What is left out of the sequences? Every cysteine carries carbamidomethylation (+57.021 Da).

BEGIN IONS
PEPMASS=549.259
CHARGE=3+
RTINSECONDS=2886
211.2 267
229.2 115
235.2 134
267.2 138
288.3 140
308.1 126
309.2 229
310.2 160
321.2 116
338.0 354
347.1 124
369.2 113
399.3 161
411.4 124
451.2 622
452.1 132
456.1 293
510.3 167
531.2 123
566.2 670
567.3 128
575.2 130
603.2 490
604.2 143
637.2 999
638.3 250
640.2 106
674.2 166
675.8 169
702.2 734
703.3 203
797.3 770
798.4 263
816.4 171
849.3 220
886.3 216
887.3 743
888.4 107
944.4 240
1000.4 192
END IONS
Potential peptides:
1. NGHFFVFCADLYR | confident, 99%
Modifications: only the fixed ones
Elemental formula: C77H104N20O19S
Explained intensity: 65%
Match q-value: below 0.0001
Fragment annotation:
y2: 338.0
y3: 451.2
y4: 566.2
y5: 637.2
y6: 797.3
y6 2+: 399.3
y7: 944.4
b3: 309.2
b4: 456.1
b5: 603.2
b6: 702.2
b7: 849.3
a5: 575.2
y3 iso1: 452.1
y4 iso1: 567.3
b5 iso1: 604.2
y5 iso1: 638.3
b6 iso1: 703.3
y6 iso1: 798.4

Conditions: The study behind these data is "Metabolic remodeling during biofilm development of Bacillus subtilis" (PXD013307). Sample source (organism): Bacillus subtilis subsp. subtilis NCIB 3610 = ATCC 6051 = DSM 10. Experimental condition: strain: NCIB 3610; material: pellicle biofilm cells; time: 28 h. Proteins were subjected to digestion with trypsin. Acquired with HCD fragmentation. MS2 resolution: low (0.5 m/z tolerance).